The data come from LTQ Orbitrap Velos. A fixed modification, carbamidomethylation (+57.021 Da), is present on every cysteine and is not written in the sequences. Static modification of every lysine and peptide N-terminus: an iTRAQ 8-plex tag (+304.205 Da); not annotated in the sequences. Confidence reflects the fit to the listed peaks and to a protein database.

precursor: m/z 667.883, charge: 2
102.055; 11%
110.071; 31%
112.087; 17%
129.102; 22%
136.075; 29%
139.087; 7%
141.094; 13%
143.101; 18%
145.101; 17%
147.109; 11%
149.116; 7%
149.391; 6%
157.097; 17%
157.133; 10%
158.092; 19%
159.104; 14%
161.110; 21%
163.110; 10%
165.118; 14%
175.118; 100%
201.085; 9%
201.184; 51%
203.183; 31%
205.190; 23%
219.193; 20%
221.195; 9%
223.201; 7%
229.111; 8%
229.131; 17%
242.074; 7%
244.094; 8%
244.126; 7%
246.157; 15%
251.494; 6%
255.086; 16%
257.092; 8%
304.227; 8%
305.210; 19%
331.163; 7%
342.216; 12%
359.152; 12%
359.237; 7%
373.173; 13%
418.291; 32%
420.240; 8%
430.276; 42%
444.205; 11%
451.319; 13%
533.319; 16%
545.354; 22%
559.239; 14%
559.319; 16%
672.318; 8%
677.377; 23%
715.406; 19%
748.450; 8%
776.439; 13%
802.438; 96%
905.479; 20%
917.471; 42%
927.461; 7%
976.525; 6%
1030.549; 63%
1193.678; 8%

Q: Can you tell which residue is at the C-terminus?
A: Arginine, symbol R.

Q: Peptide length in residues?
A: Its length is 10 residues.

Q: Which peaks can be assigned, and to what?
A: 175.12 -> y1; 802.44 -> y8; 430.28 -> y4; 917.47 -> y9; 418.29 -> b1; 677.38 -> b4; 129.10 -> internal-GV-CO; 905.48 -> b6; 305.21 -> cleaved tag; 158.09 -> y1-NH3; 715.41 -> y7; 157.10 -> internal-GV; 229.13 -> y2-NH3; 112.09 -> immonium R-NH3; 533.32 -> b2; 559.32 -> y5; 246.16 -> y2; 776.44 -> b5; 373.17 -> internal-SGVE; 342.22 -> y3-NH3; 359.15 -> internal-DSGV; 102.06 -> immonium E; 201.09 -> internal-EA; 748.45 -> a5; 359.24 -> y3; 244.13 -> internal-SGV; 976.53 -> b7

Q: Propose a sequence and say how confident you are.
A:
1) IDSGVEAIAR (near certain)

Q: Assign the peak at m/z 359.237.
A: The annotation at m/z 359.237 is y3, which stands for the last 3 residues (IAR), charge 1+.

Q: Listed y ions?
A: y1, y2, y3, y4, y5, y7, y8 and y9.

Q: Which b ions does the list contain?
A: b1, b2, b4, b5, b6 and b7.